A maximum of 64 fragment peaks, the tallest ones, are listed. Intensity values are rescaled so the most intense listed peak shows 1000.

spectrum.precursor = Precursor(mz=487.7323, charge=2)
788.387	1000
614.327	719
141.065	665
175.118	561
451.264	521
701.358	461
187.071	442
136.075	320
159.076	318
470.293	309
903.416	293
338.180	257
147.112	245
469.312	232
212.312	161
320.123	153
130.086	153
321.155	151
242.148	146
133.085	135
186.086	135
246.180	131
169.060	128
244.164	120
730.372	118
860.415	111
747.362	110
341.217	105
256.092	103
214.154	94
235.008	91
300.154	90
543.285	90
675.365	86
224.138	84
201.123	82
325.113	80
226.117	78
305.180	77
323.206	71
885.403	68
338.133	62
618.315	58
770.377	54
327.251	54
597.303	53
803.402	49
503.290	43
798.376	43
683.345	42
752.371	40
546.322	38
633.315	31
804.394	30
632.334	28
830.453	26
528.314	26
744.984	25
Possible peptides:
1. ADSSYLYR [almost certain]
PTMs: none
Precursor error: -0.5 ppm
Explained intensity: 57%
Bond coverage: 7 of 7
Protein match: Zinc finger protein 644 (Zfp644, E9QA22)
Residues: 735-742
Taxon: Mus musculus
Ion assignments:
136.075 imm(Y)
159.076 a2
169.060 b2-H2O
175.118 y1
187.071 b2
256.092 b3-H2O
320.123 SSY-H2O internal
321.155 y2-NH3
338.133 SSY internal
338.180 y2
451.264 y3
597.303 y4-NH3
614.327 y4
683.345 y5-H2O
701.358 y5
770.377 y6-H2O
788.387 y6
885.403 y7-H2O
903.416 y7

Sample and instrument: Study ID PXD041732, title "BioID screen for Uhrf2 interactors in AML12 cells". The sample derives from Mus musculus. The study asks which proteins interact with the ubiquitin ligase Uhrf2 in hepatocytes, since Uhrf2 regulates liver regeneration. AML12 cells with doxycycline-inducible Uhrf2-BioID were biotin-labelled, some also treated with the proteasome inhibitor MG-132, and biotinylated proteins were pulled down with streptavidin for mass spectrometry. The protease used was trypsin. The data come from Q Exactive HF.